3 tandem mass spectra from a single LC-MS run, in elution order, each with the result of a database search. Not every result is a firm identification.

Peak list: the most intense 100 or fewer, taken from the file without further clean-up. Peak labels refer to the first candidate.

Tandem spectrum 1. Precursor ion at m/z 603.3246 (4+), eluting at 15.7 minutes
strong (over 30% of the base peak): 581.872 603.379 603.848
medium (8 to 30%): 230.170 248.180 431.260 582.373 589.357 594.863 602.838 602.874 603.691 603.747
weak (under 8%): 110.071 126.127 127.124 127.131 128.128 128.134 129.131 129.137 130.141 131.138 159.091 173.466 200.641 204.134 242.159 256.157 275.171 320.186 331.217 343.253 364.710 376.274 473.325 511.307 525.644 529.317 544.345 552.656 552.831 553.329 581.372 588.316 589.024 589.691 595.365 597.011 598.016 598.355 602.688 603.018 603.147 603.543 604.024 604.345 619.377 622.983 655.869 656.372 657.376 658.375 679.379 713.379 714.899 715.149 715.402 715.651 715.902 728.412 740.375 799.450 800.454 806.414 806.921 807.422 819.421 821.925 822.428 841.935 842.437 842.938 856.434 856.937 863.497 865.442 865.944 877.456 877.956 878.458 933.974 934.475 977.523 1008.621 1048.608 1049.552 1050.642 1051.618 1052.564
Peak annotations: 376.274 is y1, 655.869 is y10 2+, 713.379 is y11 2+, 806.414 is y12 2+, 841.935 is y13 2+, 877.456 is y14 2+, 331.217 is b1, 529.317 is b3, 657.376 is b4, 728.412 is b5, 799.450 is b6, 511.307 is b3-H2O, 110.071 is imm H, 159.091 is imm W, 230.170 is tag ion, 126.127 is reporter, 127.124 is reporter, 127.131 is reporter, 128.128 is reporter, 128.134 is reporter, 129.131 is reporter, 129.137 is reporter, 130.141 is reporter, 131.138 is reporter, 656.372 is y10 2+ 13C, 658.375 is b4 13C, 800.454 is b6 13C, 806.921 is y12 2+ 13C, 807.422 is y12 2+ 13C2, 842.437 is y13 2+ 13C, 842.938 is y13 2+ 13C2, 877.956 is y14 2+ 13C, 878.458 is y14 2+ 13C2
Interpretation: [TMT6plex]-TPTQAAWDSPESH[Carbamidomethyl]IGVAK[TMT6plex] - 50%; alternatively [TMT6plex]-TPTQAAWDSPE[Carbamidomethyl]SHIGVAK[TMT6plex] - 15%; alternatively other - 35%

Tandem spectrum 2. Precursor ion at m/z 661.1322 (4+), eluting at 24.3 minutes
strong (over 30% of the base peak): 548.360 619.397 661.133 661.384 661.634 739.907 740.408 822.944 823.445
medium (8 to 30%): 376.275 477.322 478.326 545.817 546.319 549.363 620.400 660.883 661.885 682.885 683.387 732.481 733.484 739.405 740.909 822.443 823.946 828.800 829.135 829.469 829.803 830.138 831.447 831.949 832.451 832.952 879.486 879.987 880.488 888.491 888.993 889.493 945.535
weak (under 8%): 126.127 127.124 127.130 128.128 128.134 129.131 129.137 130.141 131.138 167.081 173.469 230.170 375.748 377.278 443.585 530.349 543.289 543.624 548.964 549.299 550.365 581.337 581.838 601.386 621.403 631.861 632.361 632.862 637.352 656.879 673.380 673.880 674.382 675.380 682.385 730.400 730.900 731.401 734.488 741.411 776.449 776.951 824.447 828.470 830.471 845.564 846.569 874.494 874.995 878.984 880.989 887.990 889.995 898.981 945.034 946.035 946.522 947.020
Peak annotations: none
Interpretation: no peptide assigned

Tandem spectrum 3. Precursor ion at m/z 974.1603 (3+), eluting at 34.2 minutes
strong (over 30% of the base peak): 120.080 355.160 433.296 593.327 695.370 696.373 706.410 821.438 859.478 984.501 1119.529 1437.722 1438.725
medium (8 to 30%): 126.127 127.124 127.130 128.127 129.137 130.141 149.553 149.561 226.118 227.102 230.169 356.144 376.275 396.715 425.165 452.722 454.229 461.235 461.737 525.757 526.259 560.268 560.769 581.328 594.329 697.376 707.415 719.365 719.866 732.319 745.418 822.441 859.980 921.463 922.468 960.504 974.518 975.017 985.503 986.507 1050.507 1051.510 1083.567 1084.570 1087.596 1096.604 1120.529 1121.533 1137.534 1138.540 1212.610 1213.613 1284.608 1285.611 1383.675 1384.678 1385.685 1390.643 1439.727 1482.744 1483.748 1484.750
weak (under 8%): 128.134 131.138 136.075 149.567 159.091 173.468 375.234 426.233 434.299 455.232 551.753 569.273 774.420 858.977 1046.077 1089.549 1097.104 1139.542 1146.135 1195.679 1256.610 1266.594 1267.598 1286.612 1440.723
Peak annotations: 376.275 is y1, 433.296 is y2, 593.327 is y3, 706.410 is y4, 821.438 is y5, 984.501 is y6, 1083.567 is y7, 1212.610 is y8, 1437.722 is y10, 719.365 is y10 2+, 581.328 is b3, 695.370 is b4, 921.463 is b6, 1050.507 is b7, 1137.534 is b8, 1284.608 is b9, 1383.675 is b10, 1482.744 is b11, 1119.529 is b8-H2O, 1266.594 is b9-H2O, 1256.610 is a9, 226.118 is int. PQ, 227.102 is int. PE, 355.160 is int. PQE, 356.144 is int. PEE, 454.229 is int. VPQE, 732.319 is int. PQEVYD, 120.080 is imm F, 136.075 is imm Y, 230.169 is tag ion, 126.127 is reporter, 127.124 is reporter, 127.130 is reporter, 128.127 is reporter, 128.134 is reporter, 129.137 is reporter, 130.141 is reporter, 131.138 is reporter, 434.299 is y2 13C, 455.232 is int. VPQE 13C, 594.329 is y3 13C, 696.373 is b4 13C, 697.376 is b4 13C2, 707.415 is y4 13C, 719.866 is y10 2+ 13C, 822.441 is y5 13C, 922.468 is b6 13C, 985.503 is y6 13C, 986.507 is y6 13C2, 1051.510 is b7 13C, 1084.570 is y7 13C, 1120.529 is b8-H2O 13C, 1121.533 is b8-H2O 13C2, 1138.540 is b8 13C, 1139.542 is b8 13C2, 1213.613 is y8 13C, 1267.598 is b9-H2O 13C, 1285.611 is b9 13C, 1286.612 is b9 13C2, 1384.678 is b10 13C, 1385.685 is b10 13C2, 1438.725 is y10 13C, 1439.727 is y10 13C2, 1440.723 is y10 13C3, 1483.748 is b11 13C, 1484.750 is b11 13C2
Interpretation: [TMT6plex]-FGFNPEESFVVPQEVYDLC[Carbamidomethyl]GK[TMT6plex] isolated at M+1 - 99%

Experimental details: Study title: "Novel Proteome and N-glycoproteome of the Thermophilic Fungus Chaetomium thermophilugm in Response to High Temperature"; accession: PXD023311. Organism(s): Thermochaetoides thermophila. Sample conditions: strain: CGMCC 3.17990; material: mycelium; medium: CCM medium; time: 3 days growth; temperature: 30, 50 and 55 °C mixed in one TMT set; fraction: 3. The proteins had been digested by trypsin. Instrument: Q Exactive Plus; fragmentation: HCD.